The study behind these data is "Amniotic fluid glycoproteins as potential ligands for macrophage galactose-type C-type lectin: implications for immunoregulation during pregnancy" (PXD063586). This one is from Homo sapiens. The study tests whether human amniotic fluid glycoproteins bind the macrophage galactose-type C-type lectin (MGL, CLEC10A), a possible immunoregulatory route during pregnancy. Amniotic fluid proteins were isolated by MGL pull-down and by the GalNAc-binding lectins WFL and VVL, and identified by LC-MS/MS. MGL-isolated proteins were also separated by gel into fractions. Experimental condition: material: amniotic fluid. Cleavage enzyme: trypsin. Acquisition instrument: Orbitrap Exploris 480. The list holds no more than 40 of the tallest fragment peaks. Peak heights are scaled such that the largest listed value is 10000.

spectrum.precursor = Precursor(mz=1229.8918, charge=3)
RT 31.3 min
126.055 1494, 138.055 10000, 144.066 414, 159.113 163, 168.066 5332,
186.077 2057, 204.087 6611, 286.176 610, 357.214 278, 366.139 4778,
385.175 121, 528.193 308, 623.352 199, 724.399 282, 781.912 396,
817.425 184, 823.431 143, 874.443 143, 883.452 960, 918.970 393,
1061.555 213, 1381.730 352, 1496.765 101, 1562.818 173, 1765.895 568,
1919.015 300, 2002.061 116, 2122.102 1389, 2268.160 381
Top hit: SVVAPATDGGLN(HexNAc4Hex5Fuc1)LTSTFLR, probability 0.90
Modified residues: an N-glycan of composition HexNAc4Hex5Fuc1 on N12
Explained intensity: 89%
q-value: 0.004
Protein: Prostaglandin-H2 D-isomerase (PTGDS, P41222)
Taxon: Homo sapiens
Order taken from the database: S1-V3, P5-L13, S15-R19
Annotated peaks: 138.055 is oxonium HexNAc fragment, 204.087 is oxonium HexNAc, 168.066 is oxonium HexNAc-2H2O, 366.139 is oxonium HexHexNAc, 186.077 is oxonium HexNAc-H2O, 2122.102 is Y1, 286.176 is b3, 144.066 is oxonium HexNAc fragment, 781.912 is y15++, 2268.160 is Y1+Fuc, 528.193 is oxonium Hex2HexNAc, 1919.015 is Y0, 724.399 is y6, 357.214 is b4, 1061.555 is Y1++, 623.352 is y5, 817.425 is y16++, 1562.818 is y15, 159.113 is a2, 385.175 is int PATD